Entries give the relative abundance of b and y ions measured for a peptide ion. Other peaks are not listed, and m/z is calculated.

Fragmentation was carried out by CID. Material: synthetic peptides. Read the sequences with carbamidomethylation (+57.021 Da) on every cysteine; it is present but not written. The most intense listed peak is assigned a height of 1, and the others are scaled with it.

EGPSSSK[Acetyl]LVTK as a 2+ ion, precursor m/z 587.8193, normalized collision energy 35
187.071,0.04 (b2+)|248.160,0.65 (y2+)|284.124,0.11 (b3+)|315.713,0.07 (y5++)|347.229,0.42 (y3+)|358.167,0.08 (b7++)|359.229,0.10 (y6++)|371.156,0.15 (b4+)|402.745,0.06 (y7++)|414.709,0.08 (b8++)|
446.261,0.09 (y8++)|458.188,0.14 (b5+)|460.313,0.43 (y4+)|464.243,0.08 (b9++)|494.787,0.79 (y9++)|514.767,0.20 (b10++)|523.298,0.32 (y10++)|545.220,0.09 (b6+)|630.419,0.29 (y5+)|715.326,0.20 (b7+)|
717.451,1.00 (y6+)|804.483,0.64 (y7+)|828.410,0.07 (b8+)|891.515,0.22 (y8+)|927.478,0.24 (b9+)|988.567,0.08 (y9+)|1028.526,0.15 (b10+)|1045.589,0.05 (y10+)

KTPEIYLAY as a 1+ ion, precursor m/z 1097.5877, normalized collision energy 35
456.245,0.02 (b4+)|529.266,0.02 (y4+)|569.329,0.07 (b5+)|642.350,0.02 (y5+)|732.393,0.09 (b6+)|845.477,0.46 (b7+)|868.445,0.27 (y7+)|916.514,1.00 (b8+)|969.493,0.05 (y8+)

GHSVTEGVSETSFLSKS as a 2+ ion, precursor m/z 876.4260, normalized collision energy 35
282.120,0.07 (b3+)|321.177,0.07 (y3+)|381.188,0.07 (b4+)|384.188,0.04 (b8++)|434.261,0.14 (y4+)|482.236,0.18 (b5+)|493.245,0.11 (y9++)|542.780,0.07 (y10++)|571.290,0.11 (y11++)|581.329,0.11 (y5+)|
611.278,0.29 (b6+)|635.812,0.04 (y12++)|668.361,0.21 (y6+)|686.336,0.07 (y13++)|716.341,0.11 (b14++)|759.857,0.07 (b15++)|767.368,0.50 (b8+)|769.409,0.25 (y7+)|779.386,0.14 (y15++)|823.905,0.50 (b16++)|
847.915,1.00 (y16++)|854.400,0.21 (b9+)|898.452,0.11 (y8+)|983.443,0.11 (b10+)|985.484,0.71 (y9+)|1084.552,0.29 (y10+)|1141.573,0.68 (y11+)|1171.523,0.11 (b12+)|1270.616,0.25 (y12+)|1318.591,0.18 (b13+)|
1371.664,0.39 (y13+)|1431.675,0.32 (b14+)|1470.732,0.29 (y14+)|1518.707,0.18 (b15+)|1557.764,0.32 (y15+)